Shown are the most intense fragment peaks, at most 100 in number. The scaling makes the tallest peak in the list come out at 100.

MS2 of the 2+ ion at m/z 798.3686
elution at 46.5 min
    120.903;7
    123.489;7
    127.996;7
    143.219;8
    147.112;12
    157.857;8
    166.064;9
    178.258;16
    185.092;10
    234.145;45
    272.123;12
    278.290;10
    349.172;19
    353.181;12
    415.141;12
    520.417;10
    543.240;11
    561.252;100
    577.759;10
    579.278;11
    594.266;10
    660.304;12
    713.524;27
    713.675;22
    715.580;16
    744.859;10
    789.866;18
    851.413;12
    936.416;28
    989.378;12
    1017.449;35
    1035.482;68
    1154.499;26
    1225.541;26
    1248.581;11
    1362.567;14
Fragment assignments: 147.11 = y1 +K | 234.15 = y2 +S | 349.17 = y3 +D | 561.25 = y5 +PD | 1017.45 = y9 | 1154.50 = y10 +H | 577.76 = y10 2+ | 1225.54 = y11 +A | 185.09 = b2 +SP | 272.12 = b3 +S | 579.28 = b6 +VAH | 936.42 = b9 +NEN | 1035.48 = b10 +V | 1362.57 = b13 +PDD | 543.24 = y5-H2O | 353.18 = b4-H2O | 789.87 = prec-NH3 2+
Peptide: SPSVAHNENVPDDSK
Certainty: 99%
Intensity explained: 67%
Cleavages seen: 10 of 14
Observed mass: 1594.723 Da
Order not fixed by the main ion series: S1-P2, N7-N9, P11-D12

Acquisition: The sample: organism: Saccharomyces cerevisiae. Digestion protease: trypsin. Spectra were acquired by HCD fragmentation.